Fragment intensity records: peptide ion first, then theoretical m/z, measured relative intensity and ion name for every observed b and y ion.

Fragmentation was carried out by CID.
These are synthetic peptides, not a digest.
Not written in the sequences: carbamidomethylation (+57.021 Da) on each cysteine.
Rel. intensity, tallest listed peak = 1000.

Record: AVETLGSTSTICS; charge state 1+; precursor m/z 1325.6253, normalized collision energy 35
1220.583/667 = b12
1155.520/167 = y11
1060.552/1000 = b11
1026.477/333 = y10
947.468/208 = b10
925.430/333 = y9
846.420/250 = b9
812.345/500 = y8
759.388/292 = b8
755.324/125 = y7
668.292/125 = y6
658.341/83 = b7
571.309/167 = b6

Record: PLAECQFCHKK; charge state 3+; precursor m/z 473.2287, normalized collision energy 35
719.366/30 = y5
699.313/20 = b6
660.813/390 = y10++
636.287/110 = b10++
604.271/1000 = y9++
572.297/40 = y4
568.752/50 = y8++
504.231/50 = y7++
412.267/20 = y3
411.224/20 = b4
282.181/20 = b3
275.208/10 = y2
211.144/80 = b2
147.113/10 = y1

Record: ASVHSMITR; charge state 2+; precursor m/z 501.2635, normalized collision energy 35
843.451/50 = y7
827.408/17 = b8
744.382/417 = y6
726.360/67 = b7
613.276/33 = b6
607.323/900 = y5
520.291/200 = y4
482.236/83 = b5
465.745/150 = y8++
422.229/283 = y7++
395.204/217 = b4
389.251/83 = y3
372.695/1000 = y6++
363.684/333 = b7++
276.167/50 = y2
175.119/33 = y1

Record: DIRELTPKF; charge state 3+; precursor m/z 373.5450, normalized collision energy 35
728.394/40 = b6
627.346/110 = b5
514.262/80 = b4
502.300/10 = y8++
492.282/280 = y4
477.274/220 = b8++
445.758/820 = y7++
391.234/1000 = y3
385.219/30 = b3
364.701/150 = b6++
314.177/190 = b5++
303.186/10 = y5++
294.181/40 = y2
257.635/30 = b4++
246.644/80 = y4++
229.118/100 = b2
166.086/50 = y1

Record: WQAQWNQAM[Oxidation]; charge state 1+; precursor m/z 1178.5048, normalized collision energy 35
1013.459/1000 = b8
992.425/26 = y8
942.422/675 = b7
864.367/714 = y7
814.363/416 = b6
793.330/286 = y6
700.320/377 = b5
665.271/624 = y5
514.241/130 = b4
479.192/182 = y4
386.182/65 = b3
365.149/39 = y3

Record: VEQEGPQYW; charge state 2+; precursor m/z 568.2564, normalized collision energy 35
931.416/980 = b8
907.394/50 = y7
779.336/470 = y6
768.352/760 = b7
650.293/870 = y5
640.294/80 = b6
593.272/460 = y4
543.241/540 = b5
496.219/130 = y3
486.219/880 = b4
368.160/1000 = y2
357.177/240 = b3
229.118/110 = b2
205.097/600 = y1

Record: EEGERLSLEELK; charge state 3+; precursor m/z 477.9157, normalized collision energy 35
718.398/666 = y6
631.366/907 = y5
587.327/1000 = y10++
586.775/37 = b10++
558.817/74 = y9++
518.282/611 = y4
494.295/500 = y8++
416.245/74 = y7++
389.239/74 = y3
359.703/241 = y6++
316.114/278 = b3
260.197/111 = y2
259.092/56 = b2
195.123/19 = y3++

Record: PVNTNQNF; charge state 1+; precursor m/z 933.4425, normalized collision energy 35
836.390/30 = y7
768.363/890 = b7
737.321/560 = y6
654.321/1000 = b6
623.278/150 = y5
526.262/500 = b5
522.231/190 = y4
412.219/230 = b4
408.188/120 = y3
311.171/260 = b3

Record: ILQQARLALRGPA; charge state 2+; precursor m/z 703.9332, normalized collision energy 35
1163.737/132 = b10
1007.636/224 = b9
924.574/26 = y9
894.552/184 = b8
853.537/26 = y8
823.515/66 = b7
710.431/79 = b6
697.436/118 = y7
659.409/303 = b12++
647.391/66 = y12++
610.883/250 = b11++
590.849/118 = y11++
584.352/211 = y6
582.372/1000 = b10++
554.330/39 = b5
526.820/53 = y10++
513.314/132 = y5
483.293/26 = b4
462.791/53 = y9++
447.780/26 = b8++
427.272/13 = y8++
400.230/105 = y4
355.234/39 = b3
244.129/53 = y3
227.175/39 = b2